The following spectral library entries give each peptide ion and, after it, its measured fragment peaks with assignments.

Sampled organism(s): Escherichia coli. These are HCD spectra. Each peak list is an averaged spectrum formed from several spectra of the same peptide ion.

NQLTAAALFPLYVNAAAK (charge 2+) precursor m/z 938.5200
- 129.102 | 13 = y1-H2O,
- 130.086 | 4 = y1-NH3,
- 132.077 | 22,
- 136.076 | 21 = imm. Y,
- 147.113 | 9 = y1,
- 157.134 | 4 = internal AL-CO,
- 159.092 | 10,
- 169.097 | 7,
- 171.113 | 4,
- 175.119 | 9,
- 183.149 | 7 = internal PL-CO,
- 185.129 | 9 = internal AL,
- 186.087 | 9 = internal NA,
- 197.129 | 5 = internal LT-H2O,
- 199.180 | 6,
- 201.123 | 7 = y2-NH3,
- 209.056 | 6,
- 211.144 | 12 = internal PL,
- 212.103 | 7,
- 215.139 | 8 = internal LT,
- 218.150 | 5 = y2,
- 226.083 | 26 = b2-NH3,
- 228.134 | 4,
- 242.150 | 9 = internal QL,
- 243.109 | 100 = b2,
- 256.165 | 8 = internal AAL,
- 257.125 | 4 = internal NAA,
- 268.166 | 5,
- 269.125 | 5,
- 289.187 | 5 = y3,
- 297.156 | 5,
- 311.171 | 5,
- 315.130 | 7,
- 315.166 | 7 = internal TAAA,
- 325.187 | 6,
- 338.182 | 4 = b3-H2O,
- 339.166 | 8 = b3-NH3,
- 353.182 | 4,
- 356.193 | 45 = b3,
- 360.225 | 7 = y4,
- 374.208 | 14 = internal PLY,
- 382.208 | 6,
- 410.242 | 5,
- 422.203 | 7,
- 439.231 | 17 = b4-H2O,
- 440.215 | 7 = b4-NH3,
- 457.241 | 16 = b4,
- 473.278 | 10 = internal PLYV,
- 474.269 | 27 = y5,
- 493.238 | 7,
- 510.267 | 15 = b5-H2O,
- 511.258 | 6,
- 528.278 | 6 = b5,
- 564.279 | 6,
- 565.263 | 6,
- 573.338 | 15 = y6,
- 581.305 | 7 = b6-H2O,
- 582.290 | 11 = b6-NH3,
- 587.320 | 7 = internal PLYVN,
- 599.315 | 12 = b6,
- 620.343 | 4,
- 635.315 | 7,
- 652.342 | 10 = b7-H2O,
- 653.328 | 15 = b7-NH3,
- 658.357 | 11 = internal PLYVNA,
- 670.352 | 15 = b7,
- 729.395 | 8,
- 736.400 | 14 = y7,
- 765.425 | 5 = b8-H2O,
- 766.416 | 7 = b8-NH3,
- 783.433 | 9 = b8,
- 800.427 | 7,
- 805.424 | 5,
- 876.466 | 6,
- 929.515 | 7 = precursor-H2O^2+,
- 930.503 | 7 = b9,
- 940.547 | 8,
- 946.537 | 89 = y9,
- 1093.606 | 60 = y10,
- 1103.611 | 8,
- 1174.648 | 8,
- 1206.691 | 31 = y11,
- 1277.734 | 32 = y12,
- 1348.765 | 26 = y13,
- 1419.802 | 18 = y14,
- 1520.849 | 21 = y15,
- 1633.934 | 7 = y16
Confidence: firm